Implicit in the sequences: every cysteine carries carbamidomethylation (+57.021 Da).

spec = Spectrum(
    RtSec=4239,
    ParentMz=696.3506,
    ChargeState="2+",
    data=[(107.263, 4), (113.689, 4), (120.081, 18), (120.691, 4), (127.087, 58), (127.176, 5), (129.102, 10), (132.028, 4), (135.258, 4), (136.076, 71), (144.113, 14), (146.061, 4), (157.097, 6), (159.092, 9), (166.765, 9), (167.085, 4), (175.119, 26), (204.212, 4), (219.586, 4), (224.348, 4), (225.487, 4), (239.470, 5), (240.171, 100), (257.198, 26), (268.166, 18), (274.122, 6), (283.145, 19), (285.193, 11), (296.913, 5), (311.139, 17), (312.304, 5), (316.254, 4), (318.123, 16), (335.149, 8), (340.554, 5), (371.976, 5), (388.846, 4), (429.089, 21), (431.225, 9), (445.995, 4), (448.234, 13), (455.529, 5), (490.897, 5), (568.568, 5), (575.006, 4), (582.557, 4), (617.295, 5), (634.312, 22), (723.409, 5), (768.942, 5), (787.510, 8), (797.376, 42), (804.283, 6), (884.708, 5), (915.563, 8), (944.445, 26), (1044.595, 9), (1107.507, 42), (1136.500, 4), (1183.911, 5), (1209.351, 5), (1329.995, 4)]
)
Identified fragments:
| m/z | ion |
|---|---|
| 120.081 | Imm-F |
| 136.076 | Imm-Y |
| 144.113 | a1+ |
| 159.092 | Imm-W |
| 175.119 | y1+ |
| 257.198 | a2+ |
| 268.166 | b2-NH3+ |
| 274.122 | LC internal |
| 283.145 | YF-CO internal |
| 285.193 | b2+ |
| 311.139 | YF internal |
| 318.123 | y2-NH3+ |
| 335.149 | y2+ |
| 431.225 | b3-NH3+ |
| 448.234 | y3+ |
| 634.312 | y4+ |
| 797.376 | y5+ |
| 944.445 | y6+ |
| 1107.507 | y7+ |
Proposed sequence: (+43.01)-KIYFYWLCR
Match confidence: 90%
Runners-up: (+43.01)-KIYFYWICR [10%]
PTMs: carbamylation on the N-terminus
Formula: C68H94N16O14S
Calculated monoisotopic mass: 1390.6856 Da
Error: +0.7 ppm
Intensity explained: 52%
Measured neutral mass: 1390.687 Da
Residues the ladder does not order: K1-I2

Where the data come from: The material is from Homo sapiens. The digestion used trypsin. The peptide ions were fragmented by HCD.